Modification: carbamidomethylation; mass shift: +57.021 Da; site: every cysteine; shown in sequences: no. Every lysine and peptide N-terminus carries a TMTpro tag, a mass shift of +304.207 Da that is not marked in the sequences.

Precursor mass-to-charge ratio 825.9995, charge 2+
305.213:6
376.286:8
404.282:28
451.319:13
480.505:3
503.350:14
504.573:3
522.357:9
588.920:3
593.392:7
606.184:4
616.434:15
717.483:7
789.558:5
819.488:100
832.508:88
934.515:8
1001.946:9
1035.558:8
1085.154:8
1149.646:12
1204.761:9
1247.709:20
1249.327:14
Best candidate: VVLTDPEAAK
P(correct): 99%
Other possibilities: none in contention
Theoretical neutral mass: 1649.9849 Da; Precursor mass error: -0.3 ppm; Intensity explained: 82%; Precursor neutral mass: 1649.984 Da
What each peak is:
  305.213 tag ion
  376.286 a1
  404.282 b1
  451.319 y1
  503.350 b2
  522.357 y2
  593.392 y3
  616.434 b3
  717.483 b4
  819.488 y5
  832.508 b5
  934.515 y6
  1035.558 y7
  1247.709 y9

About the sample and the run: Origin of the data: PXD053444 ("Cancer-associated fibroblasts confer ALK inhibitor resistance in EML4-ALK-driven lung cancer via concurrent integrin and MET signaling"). Taxonomy: Homo sapiens. The sample: run type: fraction series; extract: whole proteome (no phospho-enrichment); tmt channels: vehicle (DMSO) or ALK inhibitor (AL1), monoculture or coculture with fibroblasts, 4 replicates each; fraction: 15. The enzyme used for digestion was trypsin. The peptides were measured on Q Exactive.